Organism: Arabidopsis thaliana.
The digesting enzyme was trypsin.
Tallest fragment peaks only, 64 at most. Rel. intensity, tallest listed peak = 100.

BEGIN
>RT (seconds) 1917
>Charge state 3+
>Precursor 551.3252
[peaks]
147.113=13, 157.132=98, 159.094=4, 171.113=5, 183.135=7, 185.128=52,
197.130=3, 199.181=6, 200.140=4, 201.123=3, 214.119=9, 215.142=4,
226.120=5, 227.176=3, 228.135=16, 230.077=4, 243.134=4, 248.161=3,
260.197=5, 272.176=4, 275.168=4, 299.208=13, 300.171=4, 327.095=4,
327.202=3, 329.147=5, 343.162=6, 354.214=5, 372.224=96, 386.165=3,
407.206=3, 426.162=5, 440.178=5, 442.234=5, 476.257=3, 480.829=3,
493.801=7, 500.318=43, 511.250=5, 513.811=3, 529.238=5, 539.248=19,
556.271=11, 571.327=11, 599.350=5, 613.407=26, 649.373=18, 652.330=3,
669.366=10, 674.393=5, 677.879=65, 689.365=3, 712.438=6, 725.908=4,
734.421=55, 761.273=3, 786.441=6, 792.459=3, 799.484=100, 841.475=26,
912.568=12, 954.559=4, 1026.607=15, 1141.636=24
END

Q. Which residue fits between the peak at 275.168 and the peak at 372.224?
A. That is a gap of 97.056, so it matches proline (P) (residue mass 97.053).

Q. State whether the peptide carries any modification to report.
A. Nope.

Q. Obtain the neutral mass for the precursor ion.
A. M = (m/z − 1.00728) × 3 = 1650.954 Da.

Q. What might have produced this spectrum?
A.
  AILGGVDNIWIKPGAK	99%

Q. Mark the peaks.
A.
y7 799.484
a2 157.132
y4 372.224
y13²⁺ 677.879
y14²⁺ 734.421
b2 185.128
y5 500.318
y6 613.407
y10 1141.636
y12²⁺ 649.373
int(NI) 228.135
y9 1026.607
y1 147.113
y8 912.568
y10²⁺ 571.327
y13-NH3²⁺ 669.366
int(GGV) 214.119
int(IL-CO) 199.181
int(DNI) 343.162
int(DNIW) 529.238
int(LG) 171.113
int(VDN) 329.147
int(PGA) 226.120
y4-H2O 354.214
int(VDNI) 442.234
int(IW) 300.171
y14-NH3²⁺ 725.908
int(IW-CO) 272.176
y2-H2O 200.140
int(DN) 230.077
imm W 159.094
y3 275.168
y9²⁺ 513.811
int(IL) 227.176
int(GVDN) 386.165
int(LGGV) 327.202
y2-NH3 201.123